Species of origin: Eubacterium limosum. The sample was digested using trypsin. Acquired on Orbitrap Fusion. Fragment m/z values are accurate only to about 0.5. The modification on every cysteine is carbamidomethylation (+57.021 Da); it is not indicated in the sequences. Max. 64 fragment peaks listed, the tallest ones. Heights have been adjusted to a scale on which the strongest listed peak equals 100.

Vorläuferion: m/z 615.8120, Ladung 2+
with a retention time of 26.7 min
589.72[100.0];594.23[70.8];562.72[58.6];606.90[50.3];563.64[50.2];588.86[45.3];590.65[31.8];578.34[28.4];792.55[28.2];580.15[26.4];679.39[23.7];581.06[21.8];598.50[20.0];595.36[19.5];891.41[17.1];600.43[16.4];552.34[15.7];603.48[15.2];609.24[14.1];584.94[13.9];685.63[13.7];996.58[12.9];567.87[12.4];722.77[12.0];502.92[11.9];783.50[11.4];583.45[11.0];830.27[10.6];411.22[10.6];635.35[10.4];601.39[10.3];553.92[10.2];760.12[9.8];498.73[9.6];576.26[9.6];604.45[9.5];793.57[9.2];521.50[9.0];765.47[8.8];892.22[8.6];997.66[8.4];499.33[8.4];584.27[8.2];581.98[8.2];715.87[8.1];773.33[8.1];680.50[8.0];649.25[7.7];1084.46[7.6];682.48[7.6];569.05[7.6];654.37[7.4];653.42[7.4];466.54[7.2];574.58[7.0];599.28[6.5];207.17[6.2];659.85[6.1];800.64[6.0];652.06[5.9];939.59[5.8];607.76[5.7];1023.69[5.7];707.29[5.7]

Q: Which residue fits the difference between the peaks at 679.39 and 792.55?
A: Observed difference: 113.16. Matching residue: leucine or isoleucine (L/I). Residue mass: 113.08.

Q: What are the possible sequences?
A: AYGFLTGQVM[Oxidation]K (high)

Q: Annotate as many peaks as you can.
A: 606.90 p-H2O++ | 578.34 y5 | 792.55 y7 | 679.39 y6 | 552.34 b5 | 996.58 y9 | 411.22 a4 | 635.35 b6-H2O | 793.57 y7 isotope | 997.66 y9 isotope | 680.50 y6 isotope | 1084.46 b10 | 682.48 a7 | 653.42 b6 | 207.17 a2 | 939.59 y8

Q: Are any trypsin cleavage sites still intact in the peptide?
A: Zero.

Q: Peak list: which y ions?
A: y5, y6, y7, y8 and y9.